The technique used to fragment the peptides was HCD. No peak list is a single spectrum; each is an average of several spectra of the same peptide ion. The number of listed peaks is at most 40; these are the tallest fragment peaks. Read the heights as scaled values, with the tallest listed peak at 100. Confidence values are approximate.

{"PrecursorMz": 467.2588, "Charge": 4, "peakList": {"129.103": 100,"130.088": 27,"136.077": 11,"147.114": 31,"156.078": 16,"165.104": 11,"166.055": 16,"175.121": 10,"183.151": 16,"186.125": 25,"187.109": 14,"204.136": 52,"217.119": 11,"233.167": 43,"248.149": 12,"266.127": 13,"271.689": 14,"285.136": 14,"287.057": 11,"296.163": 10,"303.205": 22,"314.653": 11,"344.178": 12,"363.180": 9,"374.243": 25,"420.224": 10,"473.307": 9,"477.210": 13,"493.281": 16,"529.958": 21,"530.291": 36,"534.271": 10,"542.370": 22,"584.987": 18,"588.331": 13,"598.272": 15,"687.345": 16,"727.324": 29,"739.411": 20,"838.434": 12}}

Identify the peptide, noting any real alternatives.
LFQHRPQWGKDVAVGK
Probability: 99%
Alternative assignments: none close

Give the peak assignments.
129.103: y1-H2O+ | 204.136: y2+ | 233.167: a2+ | 147.114: y1+ | 130.088: y1-NH3+ | 186.125: y2-H2O+ | 374.243: y4+ | 303.205: y3+ | 739.411: y13++ | 584.987: y15+++ | 493.281: y13+++ | 187.109: y2-NH3+ | 473.307: y5+

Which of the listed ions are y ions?
y1, y2, y3, y4, y5, y13 and y15.